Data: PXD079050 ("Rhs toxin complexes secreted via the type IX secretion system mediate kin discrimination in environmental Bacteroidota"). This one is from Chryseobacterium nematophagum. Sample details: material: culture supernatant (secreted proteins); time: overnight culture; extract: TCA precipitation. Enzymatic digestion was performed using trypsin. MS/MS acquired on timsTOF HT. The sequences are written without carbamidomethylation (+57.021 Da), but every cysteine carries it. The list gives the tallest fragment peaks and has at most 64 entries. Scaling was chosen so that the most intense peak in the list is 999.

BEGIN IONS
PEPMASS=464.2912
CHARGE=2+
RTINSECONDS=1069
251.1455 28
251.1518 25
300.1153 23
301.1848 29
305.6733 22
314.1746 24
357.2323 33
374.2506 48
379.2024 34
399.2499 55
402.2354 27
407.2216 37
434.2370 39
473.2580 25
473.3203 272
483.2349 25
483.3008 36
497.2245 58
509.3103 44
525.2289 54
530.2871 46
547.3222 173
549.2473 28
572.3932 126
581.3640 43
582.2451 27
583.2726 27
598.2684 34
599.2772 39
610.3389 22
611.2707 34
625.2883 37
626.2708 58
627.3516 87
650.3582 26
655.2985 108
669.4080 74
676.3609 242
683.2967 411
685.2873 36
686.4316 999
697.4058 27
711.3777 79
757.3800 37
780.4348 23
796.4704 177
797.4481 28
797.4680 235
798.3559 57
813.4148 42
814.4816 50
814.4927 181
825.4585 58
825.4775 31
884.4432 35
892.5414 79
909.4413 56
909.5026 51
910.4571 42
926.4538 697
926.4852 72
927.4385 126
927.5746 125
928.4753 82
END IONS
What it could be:
1. LQNVVAKR | 0.99
PTMs: none
Chemical formula: C40H74N14O11
Calculated monoisotopic mass: 926.5661 Da
Error: +1.8 ppm
Matched intensity: 34%
Protein: Asparagine--tRNA ligase (asnS, A0A3M7TF71)
Protein positions: 311-318
Taxon: Chryseobacterium nematophagum
Observed mass: 926.568 Da
Peak identities:
- y3, 374.2506
- y4, 473.3203
- y5, 572.3932
- y6-NH3, 669.4080
- y6, 686.4316
- y7-NH3, 797.4680
- y7, 814.4927
- p, 927.5746